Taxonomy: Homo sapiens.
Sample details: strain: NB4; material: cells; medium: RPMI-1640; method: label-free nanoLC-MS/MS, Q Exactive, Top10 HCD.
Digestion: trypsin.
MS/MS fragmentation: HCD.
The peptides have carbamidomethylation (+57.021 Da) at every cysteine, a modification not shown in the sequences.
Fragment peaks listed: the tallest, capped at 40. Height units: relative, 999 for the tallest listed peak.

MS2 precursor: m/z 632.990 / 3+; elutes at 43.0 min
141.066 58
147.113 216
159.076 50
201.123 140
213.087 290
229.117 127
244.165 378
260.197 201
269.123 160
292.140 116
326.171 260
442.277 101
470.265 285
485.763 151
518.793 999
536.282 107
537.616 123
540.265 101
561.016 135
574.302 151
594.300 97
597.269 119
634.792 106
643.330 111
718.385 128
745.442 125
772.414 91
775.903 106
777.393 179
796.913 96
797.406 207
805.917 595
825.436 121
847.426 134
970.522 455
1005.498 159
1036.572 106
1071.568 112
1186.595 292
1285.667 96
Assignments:
y1 +K	147.113
y2 +P	244.165
y4 +PQ(+0.98)	470.265
y7 +SSK	772.414
y9 +PT	970.522
y9++	485.763
y10 +T	1071.568
y10++	536.282
y11 +D	1186.595
y12 +V	1285.667
y12++	643.330
y15++ +PDL	805.917
y15+++	537.616
b2 +AS	159.076
y15-H2O++	796.913
y15-NH3++	797.406
b2-H2O	141.066
b3-H2O	269.123
int DL-CO	201.123
int PD	213.087
int DL	229.117
int PDL	326.171
int PDLVD	540.265
Assignment: ASQPDLVDTPTSSKPQ(+0.98)PK
Confidence: 0.99
Other candidates: -
Modifications: deamidation on Q16
Calculated mass: 1895.9476 Da
Neutral mass: 1895.948 Da
Order not fixed by the main ion series: A1-S2, P4-L6, P10-T11, S12-K14, P15-Q16